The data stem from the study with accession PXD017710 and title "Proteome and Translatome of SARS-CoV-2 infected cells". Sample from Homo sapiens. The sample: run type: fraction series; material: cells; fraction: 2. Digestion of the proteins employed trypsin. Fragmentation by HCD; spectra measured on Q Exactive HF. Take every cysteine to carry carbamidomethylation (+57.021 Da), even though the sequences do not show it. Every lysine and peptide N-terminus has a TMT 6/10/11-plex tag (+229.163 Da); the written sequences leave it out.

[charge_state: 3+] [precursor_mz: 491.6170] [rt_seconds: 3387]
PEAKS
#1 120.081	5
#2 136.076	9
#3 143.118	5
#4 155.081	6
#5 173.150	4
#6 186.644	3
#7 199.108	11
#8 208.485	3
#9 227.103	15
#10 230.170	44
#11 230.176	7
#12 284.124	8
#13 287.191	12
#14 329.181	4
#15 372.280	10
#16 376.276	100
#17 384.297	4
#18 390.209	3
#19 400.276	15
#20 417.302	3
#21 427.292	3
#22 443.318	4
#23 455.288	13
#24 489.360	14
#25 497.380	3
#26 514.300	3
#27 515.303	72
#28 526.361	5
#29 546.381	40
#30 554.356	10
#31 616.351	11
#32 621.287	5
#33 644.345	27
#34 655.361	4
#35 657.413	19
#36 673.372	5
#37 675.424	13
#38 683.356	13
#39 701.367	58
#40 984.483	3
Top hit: GIDEGPEGLK
Estimated probability: 0.99
PTMs: only the fixed ones
Formula: C59[13C]8H111N13[15N]2O21
Monoisotopic mass: 1471.8288 Da
Error: +0.2 ppm
Share of listed intensity explained: 83%
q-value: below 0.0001
Observed mass: 1471.829 Da
Order not shown by the fragments: none
Ions assigned: 155.081 (internal-GP); 199.108 (internal-PE-28); 227.103 (internal-PE); 230.170 (cleaved tag); 284.124 (internal-EGP); 287.191 (b1); 372.280 (a2); 376.276 (y1); 400.276 (b2); 489.360 (y2); 515.303 (b3); 546.381 (y3); 616.351 (a4); 644.345 (b4); 657.413 (y4-18); 673.372 (a5); 675.424 (y4); 683.356 (b5-18); 701.367 (b5); 984.483 (b8)